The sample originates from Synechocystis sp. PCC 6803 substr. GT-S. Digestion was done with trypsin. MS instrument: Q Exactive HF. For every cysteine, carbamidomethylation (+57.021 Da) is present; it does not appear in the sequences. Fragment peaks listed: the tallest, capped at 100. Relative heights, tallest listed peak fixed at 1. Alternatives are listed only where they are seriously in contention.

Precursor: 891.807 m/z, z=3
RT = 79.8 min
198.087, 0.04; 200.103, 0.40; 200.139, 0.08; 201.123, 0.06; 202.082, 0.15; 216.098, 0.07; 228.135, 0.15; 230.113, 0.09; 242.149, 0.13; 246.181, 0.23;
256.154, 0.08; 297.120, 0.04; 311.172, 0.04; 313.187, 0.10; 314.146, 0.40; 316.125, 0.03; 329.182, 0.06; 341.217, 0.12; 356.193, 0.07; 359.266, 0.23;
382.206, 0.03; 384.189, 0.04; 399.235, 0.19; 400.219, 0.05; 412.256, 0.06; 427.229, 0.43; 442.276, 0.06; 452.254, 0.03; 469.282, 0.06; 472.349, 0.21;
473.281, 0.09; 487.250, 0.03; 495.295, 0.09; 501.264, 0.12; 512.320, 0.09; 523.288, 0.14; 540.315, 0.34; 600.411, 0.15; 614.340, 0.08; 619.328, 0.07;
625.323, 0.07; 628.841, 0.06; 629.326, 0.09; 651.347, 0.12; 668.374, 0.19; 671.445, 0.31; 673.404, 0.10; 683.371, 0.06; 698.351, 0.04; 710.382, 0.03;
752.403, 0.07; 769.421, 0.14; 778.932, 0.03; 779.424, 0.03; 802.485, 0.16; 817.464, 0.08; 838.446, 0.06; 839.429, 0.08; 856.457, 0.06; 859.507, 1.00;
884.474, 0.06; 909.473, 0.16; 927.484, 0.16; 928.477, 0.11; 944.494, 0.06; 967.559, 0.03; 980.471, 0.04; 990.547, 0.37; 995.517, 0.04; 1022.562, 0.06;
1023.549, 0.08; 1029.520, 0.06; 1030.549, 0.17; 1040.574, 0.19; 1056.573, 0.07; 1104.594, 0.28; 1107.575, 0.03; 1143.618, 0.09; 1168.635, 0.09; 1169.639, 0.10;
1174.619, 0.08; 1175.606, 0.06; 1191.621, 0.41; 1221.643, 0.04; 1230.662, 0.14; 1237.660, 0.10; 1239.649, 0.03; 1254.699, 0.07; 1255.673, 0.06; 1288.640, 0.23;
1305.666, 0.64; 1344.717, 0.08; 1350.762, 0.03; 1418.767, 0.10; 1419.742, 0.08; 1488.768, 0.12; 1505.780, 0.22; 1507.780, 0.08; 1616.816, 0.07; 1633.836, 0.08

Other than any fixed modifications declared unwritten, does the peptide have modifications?
Modifications to report: none.

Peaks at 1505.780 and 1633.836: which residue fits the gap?
The difference is 128.056, which corresponds to glutamine (Q), residue mass 128.059.

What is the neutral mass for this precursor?
Neutral mass = 3 × (m/z − 1.00728) = 2672.399 Da.

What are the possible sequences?
AQNLLQTSALQSLNSNMGMAQLLVK (very high, 99%)

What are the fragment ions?
int(QS-H2O) 198.087
b2+ 200.103
int(NL-CO) 200.139
int(SL) 201.123
int(NS) 202.082
int(QS) 216.098
int(NL) 228.135
int(QT) 230.113
int(LQ) 242.149
y2+ 246.181
b3-NH3+ 297.120
int(LQS-H2O) 311.172
int(ALQ) 313.187
b3+ 314.146
int(NSN) 316.125
int(LQS) 329.182
int(NLL) 341.217
int(QNL) 356.193
y3+ 359.266
a4+ 399.235
int(SALQ) 400.219
b4+ 427.229
y4+ 472.349
a5+ 512.320
b5-NH3+ 523.288
b5+ 540.315
y5+ 600.411
b6-NH3+ 651.347
b6+ 668.374
y6+ 671.445
b7-NH3+ 752.403
b7+ 769.421
y7+ 802.485
b8-H2O+ 838.446
b8-NH3+ 839.429
b8+ 856.457
y8+ 859.507
b9+ 927.484
y18-NH3++ 944.494
y9+ 990.547
b10-H2O+ 1022.562
b10-NH3+ 1023.549
b10+ 1040.574
y10+ 1104.594
b11+ 1168.635
b11+ isotope 1169.639
y11+ 1191.621
y23++ 1237.660
b12+ 1255.673
y12-NH3+ 1288.640
y12+ 1305.666
y14-NH3+ 1488.768
y14+ 1505.780
y15-NH3+ 1616.816
y15+ 1633.836

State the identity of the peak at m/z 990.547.
Ion: y9+. m/z: 990.547. Corresponds to the last 9 residues (MGMAQLLVK), charge 1+.

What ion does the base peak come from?
mz=859.507; ion=y8+; description=the last 8 residues (GMAQLLVK), charge 1+

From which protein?
Protease (pqqE, P74305), residues 449 to 473.

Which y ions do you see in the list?
y2, y3, y4, y5, y6, y7, y8, y9, y10, y11, y12, y14, y15 and y23.